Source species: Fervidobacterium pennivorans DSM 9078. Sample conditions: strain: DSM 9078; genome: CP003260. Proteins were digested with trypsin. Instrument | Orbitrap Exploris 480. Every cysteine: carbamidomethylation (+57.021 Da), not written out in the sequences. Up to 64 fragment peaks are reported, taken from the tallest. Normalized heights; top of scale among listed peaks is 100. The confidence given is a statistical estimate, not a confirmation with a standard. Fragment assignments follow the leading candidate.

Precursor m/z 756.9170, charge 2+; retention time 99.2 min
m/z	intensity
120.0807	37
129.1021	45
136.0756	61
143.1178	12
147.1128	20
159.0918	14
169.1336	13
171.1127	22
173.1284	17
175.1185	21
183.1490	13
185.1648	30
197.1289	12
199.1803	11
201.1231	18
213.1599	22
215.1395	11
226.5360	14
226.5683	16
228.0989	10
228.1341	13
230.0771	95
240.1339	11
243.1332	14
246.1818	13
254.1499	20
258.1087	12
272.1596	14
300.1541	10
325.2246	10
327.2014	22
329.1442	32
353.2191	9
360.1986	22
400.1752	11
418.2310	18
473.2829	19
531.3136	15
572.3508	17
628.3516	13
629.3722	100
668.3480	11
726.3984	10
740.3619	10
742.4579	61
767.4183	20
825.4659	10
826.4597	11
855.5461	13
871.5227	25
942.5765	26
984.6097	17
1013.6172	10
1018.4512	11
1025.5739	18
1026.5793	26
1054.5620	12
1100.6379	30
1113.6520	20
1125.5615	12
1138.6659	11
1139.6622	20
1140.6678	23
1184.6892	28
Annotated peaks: 129.1021 (y1-18), 147.1128 (y1), 230.0771 (b2), 246.1818 (y2), 300.1541 (internal-VAE), 329.1442 (b3), 418.2310 (y4), 531.3136 (y5), 871.5227 (y8), 984.6097 (y9), 1113.6520 (y10), 1184.6892 (y11)
Assignment: DNVAEILNIIGDVK (confident, 99%)
Mods: none | Theoretical neutral mass: 1511.8195 Da | Cleavages seen: 9 of 13 | Precursor neutral mass: 1511.819 Da